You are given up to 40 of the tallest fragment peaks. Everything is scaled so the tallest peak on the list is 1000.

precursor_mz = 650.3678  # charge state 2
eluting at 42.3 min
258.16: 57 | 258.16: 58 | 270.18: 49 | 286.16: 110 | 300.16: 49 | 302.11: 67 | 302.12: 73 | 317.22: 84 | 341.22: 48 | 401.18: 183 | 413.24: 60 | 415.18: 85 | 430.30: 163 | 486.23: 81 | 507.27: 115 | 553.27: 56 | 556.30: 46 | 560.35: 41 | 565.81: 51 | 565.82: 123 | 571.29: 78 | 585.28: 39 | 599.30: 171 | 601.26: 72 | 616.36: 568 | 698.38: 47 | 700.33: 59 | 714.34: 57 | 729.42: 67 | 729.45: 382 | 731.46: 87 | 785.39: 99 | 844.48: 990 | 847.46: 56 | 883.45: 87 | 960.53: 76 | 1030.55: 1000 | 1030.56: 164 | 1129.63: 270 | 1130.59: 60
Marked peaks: 258.16 is internal VW-CO, 270.18 is b3, 286.16 is internal VW, 300.16 is internal LGE, 302.12 is internal WD, 317.22 is y3, 401.18 is internal VWD, 415.18 is internal DLGE, 430.30 is y4, 507.27 is y9-NH3(2+), 553.27 is b5-H2O, 556.30 is y10-H2O(2+), 571.29 is b5, 616.36 is y6, 729.45 is y7, 844.48 is y8, 1030.56 is y9, 1129.63 is y10
Rank 1: AVVWDLGEIAVK, probability 0.99
PTMs: none
Chemical formula: C61H98N14O17
Precursor neutral mass: 1298.721 Da

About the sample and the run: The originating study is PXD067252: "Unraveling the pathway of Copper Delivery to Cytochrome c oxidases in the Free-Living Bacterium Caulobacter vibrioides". Species of origin: Caulobacter vibrioides NA1000. Conditions of this sample: strain: NA1000; material: whole cells. The peptides result from digestion with trypsin. Spectra were acquired on timsTOF Pro.